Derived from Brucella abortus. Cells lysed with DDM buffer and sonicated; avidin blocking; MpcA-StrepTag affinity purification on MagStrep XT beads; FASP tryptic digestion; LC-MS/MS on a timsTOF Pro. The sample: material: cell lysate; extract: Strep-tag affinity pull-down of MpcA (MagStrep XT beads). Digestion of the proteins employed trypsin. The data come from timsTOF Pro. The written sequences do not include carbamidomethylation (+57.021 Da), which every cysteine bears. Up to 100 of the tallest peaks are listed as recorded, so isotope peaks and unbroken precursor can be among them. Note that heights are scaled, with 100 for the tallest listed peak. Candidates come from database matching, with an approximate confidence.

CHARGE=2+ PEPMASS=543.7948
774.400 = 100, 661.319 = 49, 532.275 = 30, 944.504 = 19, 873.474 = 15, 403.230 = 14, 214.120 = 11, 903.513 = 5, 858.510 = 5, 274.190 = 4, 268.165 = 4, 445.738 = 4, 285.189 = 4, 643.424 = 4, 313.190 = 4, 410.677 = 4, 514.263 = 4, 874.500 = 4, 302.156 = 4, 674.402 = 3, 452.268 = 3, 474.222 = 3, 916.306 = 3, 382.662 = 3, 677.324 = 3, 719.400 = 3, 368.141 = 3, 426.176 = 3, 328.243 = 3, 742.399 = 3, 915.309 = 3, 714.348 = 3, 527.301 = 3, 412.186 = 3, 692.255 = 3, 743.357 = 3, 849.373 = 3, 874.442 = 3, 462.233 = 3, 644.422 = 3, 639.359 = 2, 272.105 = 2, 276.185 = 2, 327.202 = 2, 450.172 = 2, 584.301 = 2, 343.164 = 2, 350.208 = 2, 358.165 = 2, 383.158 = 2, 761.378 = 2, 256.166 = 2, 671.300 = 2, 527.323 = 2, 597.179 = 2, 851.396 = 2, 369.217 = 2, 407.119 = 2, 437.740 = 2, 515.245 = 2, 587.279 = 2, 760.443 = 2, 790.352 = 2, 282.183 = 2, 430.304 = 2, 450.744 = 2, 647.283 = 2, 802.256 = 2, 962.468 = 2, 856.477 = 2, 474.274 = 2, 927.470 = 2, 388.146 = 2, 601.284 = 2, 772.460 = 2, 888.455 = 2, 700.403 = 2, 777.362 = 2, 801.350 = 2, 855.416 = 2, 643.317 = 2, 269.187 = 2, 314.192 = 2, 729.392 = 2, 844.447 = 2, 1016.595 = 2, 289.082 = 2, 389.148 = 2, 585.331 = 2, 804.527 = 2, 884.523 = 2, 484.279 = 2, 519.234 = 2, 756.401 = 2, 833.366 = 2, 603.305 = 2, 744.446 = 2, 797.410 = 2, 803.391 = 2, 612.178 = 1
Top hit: AAAVLEEEVR
Confidence: 99%
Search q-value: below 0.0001
Taxon: Brucella abortus
Residues the ladder does not order: V9-R10
Explained peaks:
* 214.120 = b3
* 274.190 = y2
* 313.190 = b4
* 314.192 = b4 13C
* 358.165 = int EEV
* 403.230 = y3
* 514.263 = y4-H2O
* 515.245 = y4-NH3
* 532.275 = y4
* 643.317 = y5-H2O
* 661.319 = y5
* 756.401 = y6-H2O
* 774.400 = y6
* 873.474 = y7
* 927.470 = y8-NH3
* 944.504 = y8